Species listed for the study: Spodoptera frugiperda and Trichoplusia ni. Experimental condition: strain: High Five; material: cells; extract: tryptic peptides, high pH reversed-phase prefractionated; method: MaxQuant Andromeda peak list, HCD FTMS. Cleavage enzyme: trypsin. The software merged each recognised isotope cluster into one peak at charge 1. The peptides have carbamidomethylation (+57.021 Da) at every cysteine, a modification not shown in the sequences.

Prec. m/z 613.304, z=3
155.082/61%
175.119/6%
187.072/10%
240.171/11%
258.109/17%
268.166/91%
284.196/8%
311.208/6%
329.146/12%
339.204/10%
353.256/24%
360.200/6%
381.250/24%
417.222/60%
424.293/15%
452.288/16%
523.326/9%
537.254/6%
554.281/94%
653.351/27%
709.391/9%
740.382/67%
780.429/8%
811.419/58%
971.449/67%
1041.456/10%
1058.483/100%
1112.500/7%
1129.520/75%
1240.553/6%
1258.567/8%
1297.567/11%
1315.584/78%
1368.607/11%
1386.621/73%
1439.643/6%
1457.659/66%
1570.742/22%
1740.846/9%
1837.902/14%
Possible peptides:
1) PGLLAAGEASCASVHGANR [99%]
Modifications: only the fixed ones
Molecular formula: C75H124N26O26S
Backbone bonds with an ion: 17 of 18
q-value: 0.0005
Observed mass: 1836.890 Da
Specificity: one end was not made by the enzyme
Stretches of unproven order: A17-N18
Peak labels: 175.119 [y1]; 360.200 [y3]; 417.222 [y4]; 554.281 [y5]; 653.351 [y6]; 740.382 [y7]; 811.419 [y8]; 971.449 [y9]; 1058.483 [y10]; 1129.520 [y11]; 1258.567 [y12]; 1315.584 [y13]; 1386.621 [y14]; 1457.659 [y15]; 1570.742 [y16]; 1740.846 [y18]; 155.082 [b2]; 268.166 [b3]; 381.250 [b4]; 452.288 [b5]; 523.326 [b6]; 709.391 [b8]; 780.429 [b9]; 537.254 [y5-NH3]; 1041.456 [y10-NH3]; 1112.500 [y11-NH3]; 1240.553 [y12-H2O]; 1297.567 [y13-H2O]; 1368.607 [y14-H2O]; 1439.643 [y15-H2O]; 240.171 [a3]; 353.256 [a4]; 424.293 [a5]; 1837.902 [p]; 187.072 [GE internal]; 258.109 [AGE internal]; 284.196 [GLL internal]; 329.146 [AAGE internal]